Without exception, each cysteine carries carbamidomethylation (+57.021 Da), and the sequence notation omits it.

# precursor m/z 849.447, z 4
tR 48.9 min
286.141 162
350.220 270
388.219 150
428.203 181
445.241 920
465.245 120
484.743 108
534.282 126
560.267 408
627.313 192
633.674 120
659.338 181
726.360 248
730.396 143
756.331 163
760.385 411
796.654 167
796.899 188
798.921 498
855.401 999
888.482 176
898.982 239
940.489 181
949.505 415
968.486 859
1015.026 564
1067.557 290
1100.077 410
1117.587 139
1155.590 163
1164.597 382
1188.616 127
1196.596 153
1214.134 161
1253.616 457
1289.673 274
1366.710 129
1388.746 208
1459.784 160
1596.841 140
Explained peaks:
388.22,y4
445.24,y5
560.27,y6
659.34,y7
760.39,y8
888.48,y9
1117.59,y11
1188.62,y12
1289.67,y13
1388.75,y14
1459.78,y15
730.40,y15++
1596.84,y16
798.92,y16++
898.98,y18++
949.51,y19++
1015.03,y20++
1100.08,y22++
1164.60,y23++
1214.13,y24++
350.22,b3
465.25,b4
726.36,b6
855.40,b7
428.20,b7++
968.49,b8
484.74,b8++
1067.56,b9
534.28,b9++
1196.60,b10
1253.62,b11
627.31,b11++
1366.71,b12
940.49,y19-H2O++
1155.59,y23-H2O++
286.14,VEG internal
Peptide call: VIHDNFEIVEGLMTTVHAVTATQKTVDGPSGK
Probability: 0.99
Also possible: none
PTMs: none
Molecular formula: C148H240N40O49S
Monoisotopic mass: 3393.7239 Da
Source protein: Glyceraldehyde-3-phosphate dehydrogenase (H8YU84)

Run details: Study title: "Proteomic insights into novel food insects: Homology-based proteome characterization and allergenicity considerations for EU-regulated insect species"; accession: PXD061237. Sample details: material: dried whole insect powder. Digestion was done with trypsin. The data come from Q Exactive HF.